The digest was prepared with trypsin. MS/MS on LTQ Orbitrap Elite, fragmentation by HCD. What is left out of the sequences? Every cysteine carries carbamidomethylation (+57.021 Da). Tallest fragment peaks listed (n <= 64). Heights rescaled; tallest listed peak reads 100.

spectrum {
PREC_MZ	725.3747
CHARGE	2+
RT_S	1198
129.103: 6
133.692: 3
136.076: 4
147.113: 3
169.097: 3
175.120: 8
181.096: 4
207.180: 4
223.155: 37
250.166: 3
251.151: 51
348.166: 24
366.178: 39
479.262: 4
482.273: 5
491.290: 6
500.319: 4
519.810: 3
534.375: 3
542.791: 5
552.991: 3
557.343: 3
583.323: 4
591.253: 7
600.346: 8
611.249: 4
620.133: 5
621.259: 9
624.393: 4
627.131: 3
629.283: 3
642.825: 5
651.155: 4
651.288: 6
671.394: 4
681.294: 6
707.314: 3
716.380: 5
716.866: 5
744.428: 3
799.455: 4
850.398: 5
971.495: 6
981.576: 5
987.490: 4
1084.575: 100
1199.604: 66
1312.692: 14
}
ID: HLDPSTQAPNLTR
Posterior probability: 0.99
Chemical formula: C61H100N20O21
Matched intensity: 74%
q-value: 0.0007
Measured neutral mass: 1448.735 Da
Residues the ladder does not order: P4-T6, P9-T12
Assignments: 175.120 (y1), 600.346 (y5), 671.394 (y6), 799.455 (y7), 1084.575 (y10), 542.791 (y10^2), 1199.604 (y11), 1312.692 (y12), 251.151 (b2), 366.178 (b3), 850.398 (b8), 583.323 (y5-NH3), 348.166 (b3-H2O), 223.155 (a2), 716.380 (prec-H2O^2), 716.866 (prec-NH3^2), 169.097 (int. AP)